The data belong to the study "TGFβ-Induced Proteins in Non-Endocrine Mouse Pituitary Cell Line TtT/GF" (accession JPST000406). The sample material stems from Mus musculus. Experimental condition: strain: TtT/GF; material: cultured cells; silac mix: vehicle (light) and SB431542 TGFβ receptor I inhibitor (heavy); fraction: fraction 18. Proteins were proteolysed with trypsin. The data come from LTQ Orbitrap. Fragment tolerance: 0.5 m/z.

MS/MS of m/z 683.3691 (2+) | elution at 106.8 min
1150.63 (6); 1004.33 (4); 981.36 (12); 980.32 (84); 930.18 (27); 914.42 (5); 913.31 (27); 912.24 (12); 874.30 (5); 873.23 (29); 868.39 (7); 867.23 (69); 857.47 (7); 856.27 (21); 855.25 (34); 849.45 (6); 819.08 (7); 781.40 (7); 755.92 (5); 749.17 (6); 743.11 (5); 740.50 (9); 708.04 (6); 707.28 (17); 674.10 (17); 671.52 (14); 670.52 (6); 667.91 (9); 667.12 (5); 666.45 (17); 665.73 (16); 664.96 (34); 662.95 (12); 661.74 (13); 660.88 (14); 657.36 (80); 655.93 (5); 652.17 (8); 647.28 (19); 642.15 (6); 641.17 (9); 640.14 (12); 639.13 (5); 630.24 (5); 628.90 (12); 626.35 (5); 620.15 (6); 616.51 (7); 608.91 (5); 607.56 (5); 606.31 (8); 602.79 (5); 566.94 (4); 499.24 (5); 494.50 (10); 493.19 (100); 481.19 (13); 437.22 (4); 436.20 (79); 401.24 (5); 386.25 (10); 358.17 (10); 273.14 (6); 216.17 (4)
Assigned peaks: 436.20 y4+, 493.19 y5+ +G, 606.31 y6+ +I, 707.28 y7+ +T, 867.23 y8+ +C[+57.0215], 980.32 y9+ +I, 1150.63 y11+ +GI, 626.35 y12++ +T, 273.14 b3+ +NTG, 386.25 b4+ +I, 499.24 b5+ +I, 873.23 b8+ +C[+57.0215]TI, 930.18 b9+ +G, 481.19 b5-H2O+, 743.11 b7-NH3+, 855.25 b8-H2O+, 912.24 b9-H2O+, 913.31 b9-NH3+, 358.17 a4+, 674.10 parent-H2O++, 437.22 y4+ isotope, 868.39 y8+ isotope, 874.30 b8+ isotope, 914.42 b9-NH3+ isotope, 981.36 y9+ isotope
Sequences that fit:
  NTGIIC[+57.0215]TIGPASR[+6.0201] - 99%
Mods: carbamidomethylation on C6 and a heavy SILAC label on R13
Mass error: +4.3 ppm
Observed mass: 1364.724 Da
Stretches of unproven order: P10-R13